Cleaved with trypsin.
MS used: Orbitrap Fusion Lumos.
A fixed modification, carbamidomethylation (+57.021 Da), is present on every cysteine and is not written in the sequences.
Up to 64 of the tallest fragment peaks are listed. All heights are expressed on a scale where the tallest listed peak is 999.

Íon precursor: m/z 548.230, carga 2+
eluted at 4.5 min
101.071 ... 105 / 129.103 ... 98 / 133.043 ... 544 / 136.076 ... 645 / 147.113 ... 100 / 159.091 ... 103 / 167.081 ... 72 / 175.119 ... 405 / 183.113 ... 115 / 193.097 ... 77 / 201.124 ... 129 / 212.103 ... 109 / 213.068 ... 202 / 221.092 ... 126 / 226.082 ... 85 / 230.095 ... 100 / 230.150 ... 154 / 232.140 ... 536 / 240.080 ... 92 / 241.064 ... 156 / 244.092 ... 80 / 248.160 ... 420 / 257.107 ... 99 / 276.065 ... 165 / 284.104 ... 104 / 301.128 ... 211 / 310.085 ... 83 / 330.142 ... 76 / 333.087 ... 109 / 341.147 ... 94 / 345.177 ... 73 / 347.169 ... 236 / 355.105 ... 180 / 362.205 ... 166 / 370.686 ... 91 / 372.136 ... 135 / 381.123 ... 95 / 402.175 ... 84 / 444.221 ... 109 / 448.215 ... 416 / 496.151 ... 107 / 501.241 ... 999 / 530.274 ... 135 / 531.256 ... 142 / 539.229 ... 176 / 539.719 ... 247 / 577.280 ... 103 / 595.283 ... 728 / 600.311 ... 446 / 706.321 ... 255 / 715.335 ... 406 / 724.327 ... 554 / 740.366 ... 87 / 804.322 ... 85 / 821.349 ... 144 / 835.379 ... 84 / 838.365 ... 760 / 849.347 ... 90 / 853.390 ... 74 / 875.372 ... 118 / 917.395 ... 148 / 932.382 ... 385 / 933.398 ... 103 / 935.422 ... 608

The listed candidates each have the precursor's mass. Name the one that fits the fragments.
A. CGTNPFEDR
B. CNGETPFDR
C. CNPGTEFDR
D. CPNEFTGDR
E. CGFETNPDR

CPNEFTGDR, choice D. Matched b and y ions per candidate: 2 for A, 2 for B, 4 for C, 8 for D and 3 for E.

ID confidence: firm, 99%
Fragment ions: 133.043: a1+; 175.119: y1+; 212.103: PN internal; 226.082: NE-H2O internal; 230.095: a2+; 240.080: b2-H2O+; 244.092: NE internal; 330.142: y3-NH3+; 341.147: PNE internal; 347.169: y3+; 355.105: b3-NH3+; 372.136: b3+; 448.215: y4+; 539.229: p-H2O++; 539.719: p-NH3++; 577.280: y5-H2O+; 595.283: y5+; 706.321: y6-H2O+; 724.327: y6+; 821.349: y7-NH3+; 838.365: y7+; 935.422: y8+